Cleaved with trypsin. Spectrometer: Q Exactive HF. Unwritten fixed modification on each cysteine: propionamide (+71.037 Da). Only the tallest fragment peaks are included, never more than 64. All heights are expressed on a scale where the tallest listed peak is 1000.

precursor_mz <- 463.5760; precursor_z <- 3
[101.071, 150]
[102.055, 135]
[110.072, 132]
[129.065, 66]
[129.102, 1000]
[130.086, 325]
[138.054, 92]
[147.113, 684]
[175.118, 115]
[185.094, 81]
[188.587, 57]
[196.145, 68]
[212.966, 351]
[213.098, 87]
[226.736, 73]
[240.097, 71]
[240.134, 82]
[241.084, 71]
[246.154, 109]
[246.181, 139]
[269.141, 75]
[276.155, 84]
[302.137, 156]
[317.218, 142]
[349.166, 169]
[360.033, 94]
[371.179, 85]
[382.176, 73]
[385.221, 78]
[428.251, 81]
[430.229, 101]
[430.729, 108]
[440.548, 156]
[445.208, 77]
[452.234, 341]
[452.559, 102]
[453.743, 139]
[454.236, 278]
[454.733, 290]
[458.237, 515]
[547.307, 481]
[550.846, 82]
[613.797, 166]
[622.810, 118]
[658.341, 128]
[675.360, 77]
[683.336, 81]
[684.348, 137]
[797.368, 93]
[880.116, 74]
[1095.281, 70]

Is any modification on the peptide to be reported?
None to report.

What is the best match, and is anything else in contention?
KQQTNNQTEAVK
Conf.: 0.99
Not ruled out: nothing close

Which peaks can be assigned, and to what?
101.071  Q immonium
102.055  E immonium
129.102  y1-H2O
130.086  y1-NH3
147.113  y1
240.134  b2-NH3
246.181  y2
317.218  y3
349.166  b6-NH3^2
385.221  b3
428.251  y4-H2O
452.234  y8^2
547.307  y5
658.341  y6-NH3
675.360  y6

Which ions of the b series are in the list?
b3.

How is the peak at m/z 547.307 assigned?
The ion at m/z 547.307 is y5, corresponding to the last 5 residues (TEAVK), charge 1+.